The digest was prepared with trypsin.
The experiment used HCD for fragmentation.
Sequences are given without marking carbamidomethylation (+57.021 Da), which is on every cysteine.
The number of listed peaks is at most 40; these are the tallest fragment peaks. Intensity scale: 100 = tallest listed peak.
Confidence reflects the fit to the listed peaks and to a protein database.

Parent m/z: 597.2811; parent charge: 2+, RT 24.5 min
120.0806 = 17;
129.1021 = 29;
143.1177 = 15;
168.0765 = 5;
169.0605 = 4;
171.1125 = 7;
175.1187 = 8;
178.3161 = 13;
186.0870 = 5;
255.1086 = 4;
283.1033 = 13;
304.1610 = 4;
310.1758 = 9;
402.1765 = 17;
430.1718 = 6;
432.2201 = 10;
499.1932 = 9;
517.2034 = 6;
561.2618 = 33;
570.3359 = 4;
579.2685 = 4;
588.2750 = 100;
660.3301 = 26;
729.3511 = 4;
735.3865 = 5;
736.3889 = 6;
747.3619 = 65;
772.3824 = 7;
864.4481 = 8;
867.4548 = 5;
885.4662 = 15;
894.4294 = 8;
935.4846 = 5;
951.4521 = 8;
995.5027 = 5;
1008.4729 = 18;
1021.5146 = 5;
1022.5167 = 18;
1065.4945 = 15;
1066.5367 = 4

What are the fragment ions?
175.1187: y(1) +R
304.1610: y(2) +E
432.2201: y(3) +Q
561.2618: y(4) +E
660.3301: y(5) +V
747.3619: y(6) +S
894.4294: y(7) +F
951.4521: y(8) +G
1008.4729: y(9) +G
1065.4945: y(10) +G
186.0870: b(2) +QG
729.3511: y(6)-H2O
168.0765: b(2)-H2O
169.0605: b(2)-NH3
283.1033: b(4)-NH3
430.1718: b(5)-NH3
517.2034: b(6)-NH3
588.2750: parent-H2O 2+
120.0806: imm(F)

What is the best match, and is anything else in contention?
QGGGFSVEQER 99%

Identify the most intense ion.
The ion observed at m/z 588.2750 is parent-H2O 2+. It represents the whole peptide after loss of water.

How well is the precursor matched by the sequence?
The deviation from the calculated m/z of 597.2809 is +0.3 ppm.